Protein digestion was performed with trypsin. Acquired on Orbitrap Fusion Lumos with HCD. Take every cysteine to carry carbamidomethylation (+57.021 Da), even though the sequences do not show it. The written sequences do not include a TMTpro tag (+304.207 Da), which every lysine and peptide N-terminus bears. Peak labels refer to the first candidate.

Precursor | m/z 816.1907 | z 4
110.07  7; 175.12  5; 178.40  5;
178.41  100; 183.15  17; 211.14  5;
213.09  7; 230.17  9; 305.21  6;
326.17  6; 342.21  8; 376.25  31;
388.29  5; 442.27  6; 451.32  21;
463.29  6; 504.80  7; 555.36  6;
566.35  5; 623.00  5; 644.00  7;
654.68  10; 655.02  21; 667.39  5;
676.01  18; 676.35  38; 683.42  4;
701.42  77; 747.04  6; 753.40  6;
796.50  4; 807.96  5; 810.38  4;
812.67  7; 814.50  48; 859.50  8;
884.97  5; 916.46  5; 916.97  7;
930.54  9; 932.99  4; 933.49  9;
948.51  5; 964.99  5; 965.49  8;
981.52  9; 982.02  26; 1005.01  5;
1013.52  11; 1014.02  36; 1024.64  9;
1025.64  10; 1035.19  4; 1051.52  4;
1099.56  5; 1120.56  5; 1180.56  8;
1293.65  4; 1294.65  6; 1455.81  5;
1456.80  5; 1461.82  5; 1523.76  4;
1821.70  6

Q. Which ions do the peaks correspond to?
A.
451.32	y1 +K
566.35	y2 +D
667.39	y3 +T
916.46	y10 2+
964.99	y11 2+ +P
1013.52	y12 2+ +P
676.01	y12 3+
376.25	b1 +A
701.42	b4 +PLD
814.50	b5 +I
1024.64	b7 +PI
932.99	y11-CH4SO 2+
981.52	y12-CH4SO 2+
1005.01	y12-NH3 2+
326.17	int. PLD
305.21	whole tag
676.35	y12 3+ 13C
916.97	y10 2+ 13C
933.49	y11-CH4SO 2+ 13C
965.49	y11 2+ 13C
1025.64	b7 13C

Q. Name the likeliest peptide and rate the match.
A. APLDIPIPDPPPKDDEM[Oxidation]ETDK (confidence 99%)